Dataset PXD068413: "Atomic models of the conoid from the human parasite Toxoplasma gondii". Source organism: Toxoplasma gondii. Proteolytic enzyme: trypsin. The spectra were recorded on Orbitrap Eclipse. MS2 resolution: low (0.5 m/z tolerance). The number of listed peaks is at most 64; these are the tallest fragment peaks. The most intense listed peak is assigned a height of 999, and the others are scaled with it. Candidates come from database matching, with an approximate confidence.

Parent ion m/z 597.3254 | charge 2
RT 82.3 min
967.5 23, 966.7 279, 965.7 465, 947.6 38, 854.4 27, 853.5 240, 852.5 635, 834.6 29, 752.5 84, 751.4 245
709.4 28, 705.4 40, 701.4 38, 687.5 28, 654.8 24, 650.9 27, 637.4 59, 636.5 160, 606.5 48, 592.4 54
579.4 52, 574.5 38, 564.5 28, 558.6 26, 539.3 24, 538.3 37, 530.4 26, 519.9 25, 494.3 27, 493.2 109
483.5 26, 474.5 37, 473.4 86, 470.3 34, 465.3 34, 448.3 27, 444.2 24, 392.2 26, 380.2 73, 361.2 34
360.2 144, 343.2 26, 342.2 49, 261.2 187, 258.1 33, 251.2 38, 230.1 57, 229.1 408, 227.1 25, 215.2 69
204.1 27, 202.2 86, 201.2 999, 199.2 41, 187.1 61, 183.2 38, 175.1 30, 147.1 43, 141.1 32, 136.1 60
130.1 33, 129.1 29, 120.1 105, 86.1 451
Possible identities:
#1 DIITDYLVGGK, probability 99%
Precursor error: +1.9 ppm
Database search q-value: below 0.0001
Observed mass: 1192.636 Da
Residues whose order the peaks leave open: D1-I2
Identified fragments: 147.1 -> y1 +K; 204.1 -> y2 +G; 261.2 -> y3 +G; 360.2 -> y4 +V; 473.4 -> y5 +L; 636.5 -> y6 +Y; 751.4 -> y7 +D; 852.5 -> y8 +T; 965.7 -> y9 +I; 229.1 -> b2 +DI; 130.1 -> y1-17; 187.1 -> y2-17; 947.6 -> y9-18; 201.2 -> a2; 86.1 -> immonium L/I; 136.1 -> immonium Y; 361.2 -> y4 iso1; 474.5 -> y5 iso1; 637.4 -> y6 iso1; 752.5 -> y7 iso1; 853.5 -> y8 iso1; 966.7 -> y9 iso1